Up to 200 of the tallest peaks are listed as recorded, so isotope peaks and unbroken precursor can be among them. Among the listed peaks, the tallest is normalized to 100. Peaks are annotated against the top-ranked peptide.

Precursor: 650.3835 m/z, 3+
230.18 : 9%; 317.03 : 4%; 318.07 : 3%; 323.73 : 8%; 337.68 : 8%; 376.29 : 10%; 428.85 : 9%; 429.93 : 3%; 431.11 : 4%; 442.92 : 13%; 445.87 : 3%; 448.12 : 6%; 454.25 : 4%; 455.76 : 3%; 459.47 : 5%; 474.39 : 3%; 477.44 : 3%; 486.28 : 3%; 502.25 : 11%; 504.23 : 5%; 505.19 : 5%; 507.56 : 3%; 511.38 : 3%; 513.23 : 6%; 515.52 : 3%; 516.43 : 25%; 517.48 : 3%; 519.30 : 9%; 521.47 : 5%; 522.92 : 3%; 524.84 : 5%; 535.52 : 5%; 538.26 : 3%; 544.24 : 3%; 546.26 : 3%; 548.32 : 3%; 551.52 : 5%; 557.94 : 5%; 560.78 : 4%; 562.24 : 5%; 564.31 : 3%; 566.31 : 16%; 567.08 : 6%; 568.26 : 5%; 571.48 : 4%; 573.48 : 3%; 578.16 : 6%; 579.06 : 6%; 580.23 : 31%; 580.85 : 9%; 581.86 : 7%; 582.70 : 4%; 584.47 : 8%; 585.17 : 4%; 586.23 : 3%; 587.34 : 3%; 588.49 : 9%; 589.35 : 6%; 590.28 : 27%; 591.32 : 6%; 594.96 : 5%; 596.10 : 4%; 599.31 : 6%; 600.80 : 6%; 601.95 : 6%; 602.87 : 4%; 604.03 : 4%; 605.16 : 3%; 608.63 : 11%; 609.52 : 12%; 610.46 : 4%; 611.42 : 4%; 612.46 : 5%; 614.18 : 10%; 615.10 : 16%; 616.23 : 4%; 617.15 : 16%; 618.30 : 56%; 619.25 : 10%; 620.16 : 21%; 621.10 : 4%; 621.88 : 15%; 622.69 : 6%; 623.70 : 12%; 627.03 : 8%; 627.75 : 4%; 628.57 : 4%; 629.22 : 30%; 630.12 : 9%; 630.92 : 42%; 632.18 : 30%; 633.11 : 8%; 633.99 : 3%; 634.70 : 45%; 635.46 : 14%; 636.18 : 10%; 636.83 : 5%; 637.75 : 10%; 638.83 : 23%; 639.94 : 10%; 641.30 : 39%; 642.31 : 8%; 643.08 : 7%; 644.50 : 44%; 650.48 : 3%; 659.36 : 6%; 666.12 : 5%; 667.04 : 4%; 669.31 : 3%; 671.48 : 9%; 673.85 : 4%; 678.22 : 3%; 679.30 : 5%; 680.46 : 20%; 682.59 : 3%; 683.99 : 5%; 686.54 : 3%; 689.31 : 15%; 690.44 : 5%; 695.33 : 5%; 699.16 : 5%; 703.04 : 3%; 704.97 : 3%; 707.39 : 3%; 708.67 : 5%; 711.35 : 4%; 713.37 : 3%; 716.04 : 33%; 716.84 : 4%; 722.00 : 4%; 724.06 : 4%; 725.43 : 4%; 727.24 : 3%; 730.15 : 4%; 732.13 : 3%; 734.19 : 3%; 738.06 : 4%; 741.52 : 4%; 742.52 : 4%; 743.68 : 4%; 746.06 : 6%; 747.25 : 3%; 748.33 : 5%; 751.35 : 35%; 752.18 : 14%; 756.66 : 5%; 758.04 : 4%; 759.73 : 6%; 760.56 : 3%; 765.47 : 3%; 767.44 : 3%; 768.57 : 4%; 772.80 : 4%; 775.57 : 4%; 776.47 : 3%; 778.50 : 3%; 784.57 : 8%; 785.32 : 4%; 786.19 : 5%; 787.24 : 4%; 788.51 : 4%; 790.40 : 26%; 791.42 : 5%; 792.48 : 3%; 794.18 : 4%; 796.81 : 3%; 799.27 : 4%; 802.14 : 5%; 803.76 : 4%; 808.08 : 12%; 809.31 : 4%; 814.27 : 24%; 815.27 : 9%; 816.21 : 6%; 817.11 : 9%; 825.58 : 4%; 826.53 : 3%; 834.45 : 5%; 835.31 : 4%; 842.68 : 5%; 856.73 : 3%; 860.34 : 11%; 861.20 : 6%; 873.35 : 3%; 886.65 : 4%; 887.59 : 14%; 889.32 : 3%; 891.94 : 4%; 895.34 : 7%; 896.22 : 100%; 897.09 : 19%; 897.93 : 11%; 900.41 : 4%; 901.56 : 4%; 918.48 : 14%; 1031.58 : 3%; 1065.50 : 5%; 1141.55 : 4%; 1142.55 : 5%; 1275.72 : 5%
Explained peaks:
* 519.30 = y4
* 590.28 = y5 +A
* 689.31 = y6 +V
* 790.40 = y7 +T
* 918.48 = y8 +Q
* 1065.50 = y9 +F
* 1275.72 = y11 +PL
* 638.83 = y11^2+
* 817.11 = y12^2+ +K[TMT6plex]
* 442.92 = b4^2+
* 1031.58 = b5 +F
* 516.43 = b5^2+
* 580.23 = b6^2+ +Q
* 630.92 = b7^2+ +T
* 680.46 = b8^2+ +V
* 716.04 = b9^2+ +A
* 751.35 = b10^2+ +A
* 502.25 = y4-NH3
* 621.88 = b7-H2O^2+
* 671.48 = b8-H2O^2+
* 808.08 = b11^2+ or y12-H2O^2+
* 644.50 = precursor-H2O^3+
* 591.32 = y5 isotope
* 690.44 = y6 isotope
* 791.42 = y7 isotope
Call: [TMT6plex]-SK[TMT6plex]PLFQTVAAIC[Carbamidomethyl]R
ID confidence: 99%
Other possibilities: none found
Modified residues: a TMT 6/10/11-plex tag on the N-terminus, a TMT 6/10/11-plex tag on K2 and carbamidomethylation on C12
Chemical formula: C82[13C]8H151N21[15N]2O22S
Monoisotopic mass: 1948.1334 Da
Mass error: -2.4 ppm
Cleavages seen: 9 of 12
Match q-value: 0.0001
Neutral mass: 1948.129 Da
Specificity: one end was not made by the enzyme
Stretches of unproven order: P3-L4, I11-R13

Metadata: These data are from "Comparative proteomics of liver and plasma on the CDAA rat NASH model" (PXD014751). Sampled organism(s): Rattus norvegicus. Digestion of the proteins employed trypsin. Recorded with CID fragmentation (instrument: Orbitrap Fusion Lumos). Fragment tolerance: 0.5 m/z.